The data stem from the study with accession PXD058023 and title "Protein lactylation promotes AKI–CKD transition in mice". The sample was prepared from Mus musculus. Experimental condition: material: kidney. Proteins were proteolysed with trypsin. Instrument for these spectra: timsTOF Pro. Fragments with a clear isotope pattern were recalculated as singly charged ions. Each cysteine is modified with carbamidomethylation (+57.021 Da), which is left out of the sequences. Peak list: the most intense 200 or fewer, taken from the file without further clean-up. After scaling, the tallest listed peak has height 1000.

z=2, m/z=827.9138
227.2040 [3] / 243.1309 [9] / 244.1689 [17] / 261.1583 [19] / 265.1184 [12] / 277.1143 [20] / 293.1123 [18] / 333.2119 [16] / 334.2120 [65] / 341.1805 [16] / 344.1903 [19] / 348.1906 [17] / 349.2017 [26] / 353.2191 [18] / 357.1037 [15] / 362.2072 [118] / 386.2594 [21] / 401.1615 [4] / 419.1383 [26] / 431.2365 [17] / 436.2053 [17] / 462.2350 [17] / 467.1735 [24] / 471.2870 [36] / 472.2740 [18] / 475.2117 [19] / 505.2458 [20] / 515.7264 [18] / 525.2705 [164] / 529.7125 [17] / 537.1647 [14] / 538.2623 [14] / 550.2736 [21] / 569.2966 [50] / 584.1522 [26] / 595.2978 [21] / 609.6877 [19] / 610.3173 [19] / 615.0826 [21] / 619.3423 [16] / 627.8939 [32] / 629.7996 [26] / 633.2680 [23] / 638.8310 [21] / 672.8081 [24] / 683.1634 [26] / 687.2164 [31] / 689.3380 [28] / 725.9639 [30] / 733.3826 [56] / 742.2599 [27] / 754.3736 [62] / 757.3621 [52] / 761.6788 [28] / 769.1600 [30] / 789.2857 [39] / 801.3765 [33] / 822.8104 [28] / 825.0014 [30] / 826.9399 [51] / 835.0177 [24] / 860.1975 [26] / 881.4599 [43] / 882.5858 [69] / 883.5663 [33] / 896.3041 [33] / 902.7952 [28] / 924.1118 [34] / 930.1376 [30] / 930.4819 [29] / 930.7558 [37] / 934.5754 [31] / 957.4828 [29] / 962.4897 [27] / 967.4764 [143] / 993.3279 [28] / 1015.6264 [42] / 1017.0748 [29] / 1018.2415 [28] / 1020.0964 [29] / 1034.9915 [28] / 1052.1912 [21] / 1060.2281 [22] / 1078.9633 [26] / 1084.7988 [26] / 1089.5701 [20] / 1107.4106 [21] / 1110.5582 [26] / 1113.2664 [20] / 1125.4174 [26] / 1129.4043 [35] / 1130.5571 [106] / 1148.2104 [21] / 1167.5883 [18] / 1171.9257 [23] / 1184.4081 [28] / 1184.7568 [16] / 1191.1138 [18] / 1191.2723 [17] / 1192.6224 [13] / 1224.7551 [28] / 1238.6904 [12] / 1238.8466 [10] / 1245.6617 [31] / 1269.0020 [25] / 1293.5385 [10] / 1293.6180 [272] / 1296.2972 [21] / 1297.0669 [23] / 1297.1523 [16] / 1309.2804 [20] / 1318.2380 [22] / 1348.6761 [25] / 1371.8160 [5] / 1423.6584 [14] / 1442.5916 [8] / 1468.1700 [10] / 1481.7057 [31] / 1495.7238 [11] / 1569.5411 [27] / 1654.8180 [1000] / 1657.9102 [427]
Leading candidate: FK[+86.0368]YYSFFDLNPK (very likely, 90%)
PTMs: hydroxyisobutyrylation on K2; Molecular formula: C83H111N15O21; Monoisotopic mass: 1653.8079 Da; Mass error: +3.1 ppm; Explained intensity: 43%; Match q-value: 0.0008; From protein: Fermitin family homolog 2 (Fermt2, Q8CIB5); Protein positions: 274-285; Taxon: Mus musculus; Measured neutral mass: 1653.813 Da; Order taken from the database: S5-F6, F7-D8, L9-N10, P11-K12
Fragment annotation: y2 244.1689, y4 471.2870, y6 733.3826, y8 967.4764, y9 1130.5571, y10 1293.6180, y11(2+) 754.3736, b2 362.2072, b3 525.2705, y3-NH3 341.1805, y5-NH3 569.2966, b2-H2O 344.1903, b5-H2O 757.3621, a2 334.2120, precursor 1654.8180